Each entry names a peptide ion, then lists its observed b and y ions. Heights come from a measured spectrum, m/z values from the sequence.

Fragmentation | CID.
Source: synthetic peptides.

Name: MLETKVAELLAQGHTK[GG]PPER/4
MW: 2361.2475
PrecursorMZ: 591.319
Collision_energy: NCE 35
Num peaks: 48
175.119 1 y1
201.111 1 y3 2+
245.132 6 b2
249.637 1 y4 2+
370.706 4 y5 2+
374.174 4 b3
387.215 2 b7 2+
388.535 1 y9 3+
412.214 2 y10 3+
421.230 2 y6 2+
449.909 6 y11 3+
451.736 3 b8 2+
475.222 2 b4
487.604 4 y12 3+
489.759 7 y7 2+
498.267 18 y4
508.278 9 b9 2+
518.270 15 y8 2+
530.618 2 y13 3+
541.624 4 b15 3+
554.297 5 y14 3+
564.820 7 b10 2+
582.299 33 y9 2+
600.339 8 b11 2+
603.317 3 b5
617.818 39 y10 2+
622.336 3 b16 3+
630.018 4 y16 3+
654.687 4 b17 3+
664.368 20 b12 2+
674.360 35 y11 2+
687.038 5 b18 3+
692.879 2 b13 2+
702.385 2 b6
706.715 100 y18 3+
730.902 16 y12 2+
740.405 6 y5
744.410 59 y19 3+
761.408 3 b14 2+
773.423 6 b7
795.423 6 y13 2+
811.932 4 b15 2+
830.942 4 y14 2+
841.453 2 y6
880.476 8 y15 2+
902.465 5 b8
978.512 1 y7
1015.549 8 b9

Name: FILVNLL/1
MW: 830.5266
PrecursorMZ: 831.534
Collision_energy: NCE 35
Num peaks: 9
261.160 4 b2
359.229 2 y3
374.244 12 b3
458.297 7 y4
473.312 14 b4
571.381 10 y5
587.355 25 b5
684.465 2 y6
700.439 100 b6

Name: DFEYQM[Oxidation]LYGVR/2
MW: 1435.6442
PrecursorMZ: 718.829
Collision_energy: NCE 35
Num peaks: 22
263.103 19 b2
274.187 6 y2
304.182 2 y5 2+
331.209 100 y3
392.145 34 b3
441.729 8 y7 2+
494.272 81 y4
523.260 13 y8 2+
555.209 37 b4
587.782 61 y9 2+
607.356 29 y5
661.316 27 y10 2+
683.267 60 b5
754.392 50 y6
830.303 24 b6
882.450 69 y7
943.387 39 b7
1045.514 73 y8
1106.450 95 b8
1163.471 61 b9
1174.556 19 y9
1262.540 76 b10

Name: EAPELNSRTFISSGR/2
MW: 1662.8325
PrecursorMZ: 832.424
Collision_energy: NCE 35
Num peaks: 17
319.172 2 y3
406.204 11 y4
505.773 4 y9 2+
519.289 5 y5
540.266 2 b5
573.283 4 b10 2+
619.336 46 y11 2+
666.357 4 y6
732.384 21 y13 2+
741.341 2 b7
745.368 4 b14 2+
767.405 100 y7
897.442 4 b8
1145.559 4 b10
1258.643 7 b11
1345.675 2 b12
1489.728 4 b14

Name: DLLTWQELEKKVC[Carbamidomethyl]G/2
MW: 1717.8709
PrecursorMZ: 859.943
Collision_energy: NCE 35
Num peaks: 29
335.138 10 y3
342.202 13 b3
417.231 4 y7 2+
443.250 19 b4
463.233 24 y4
591.328 50 y5
628.830 19 b10 2+
629.329 16 b5
638.821 12 y10 2+
689.345 67 y11 2+
692.877 15 b11 2+
720.371 25 y6
742.411 100 b12 2+
745.887 62 y12 2+
757.388 15 b6
802.429 74 y13 2+
822.427 57 b13 2+
833.455 45 y7
886.430 14 b7
962.498 32 y8
999.515 18 b8
1090.556 32 y9
1128.557 24 b9
1256.652 11 b10
1276.635 34 y10
1377.683 18 y11
1384.747 40 b11
1483.816 21 b12
1490.767 3 y12

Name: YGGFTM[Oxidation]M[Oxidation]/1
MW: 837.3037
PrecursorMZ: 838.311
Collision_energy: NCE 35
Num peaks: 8
313.089 54 y2
414.136 76 y3
425.182 4 b4
526.230 22 b5
561.205 18 y4
618.226 42 y5
673.265 100 b6
675.248 13 y6

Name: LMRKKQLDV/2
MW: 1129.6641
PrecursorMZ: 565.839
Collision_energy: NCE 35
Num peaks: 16
233.113 2 y2
329.215 1 b5 2+
393.244 5 b6 2+
401.233 3 b3
443.777 4 y7 2+
449.786 37 b7 2+
474.256 2 y4
507.300 100 b8 2+
509.297 2 y8 2+
529.328 6 b4
602.351 3 y5
657.423 10 b5
730.446 2 y6
785.481 6 b6
886.547 2 y7
898.565 1 b7

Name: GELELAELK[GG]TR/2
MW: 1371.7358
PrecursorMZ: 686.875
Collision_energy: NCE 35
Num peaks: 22
276.167 19 y2
300.155 18 b3
416.238 1 y6 2+
429.198 14 b4
472.780 4 y7 2+
518.305 64 y3
537.301 26 y8 2+
542.282 20 b5
549.295 2 b9 2+
593.843 29 y9 2+
613.319 25 b6
631.389 61 y4
658.364 49 y10 2+
742.362 26 b7
760.431 70 y5
831.468 100 y6
855.446 25 b8
944.552 44 y7
1073.595 13 y8
1097.584 19 b9
1186.679 2 y9
1198.631 8 b10

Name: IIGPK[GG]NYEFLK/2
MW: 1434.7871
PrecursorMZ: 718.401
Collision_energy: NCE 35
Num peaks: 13
407.265 2 y3
528.280 1 y7 2+
536.308 1 y4
576.806 19 y8 2+
605.317 100 y9 2+
661.859 12 y10 2+
699.371 2 y5
813.414 4 y6
900.494 1 b7
1029.536 1 b8
1152.605 1 y8
1209.626 10 y9
1289.689 1 b10

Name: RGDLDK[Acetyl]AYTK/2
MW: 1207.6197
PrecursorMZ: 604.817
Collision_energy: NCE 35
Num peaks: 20
214.130 1 b2
248.160 23 y2
329.157 29 b3
364.190 8 b6 2+
399.709 9 b7 2+
411.224 22 y3
442.241 4 b4
481.241 4 b8 2+
482.261 14 y4
531.764 24 b9 2+
557.268 100 b5
652.366 77 y5
727.373 29 b6
767.393 5 y6
798.410 85 b7
880.477 30 y7
961.474 89 b8
995.504 2 y8
1052.526 5 y9
1062.521 41 b9

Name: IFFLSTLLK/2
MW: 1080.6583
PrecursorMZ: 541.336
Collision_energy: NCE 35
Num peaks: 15
260.197 1 y2
261.160 27 b2
373.281 2 y3
408.228 9 b3
411.260 5 y7 2+
474.329 4 y4
484.794 3 y8 2+
521.312 7 b4
561.361 16 y5
608.344 1 b5
674.445 16 y6
821.513 100 y7
822.476 41 b7
935.560 2 b8
968.582 6 y8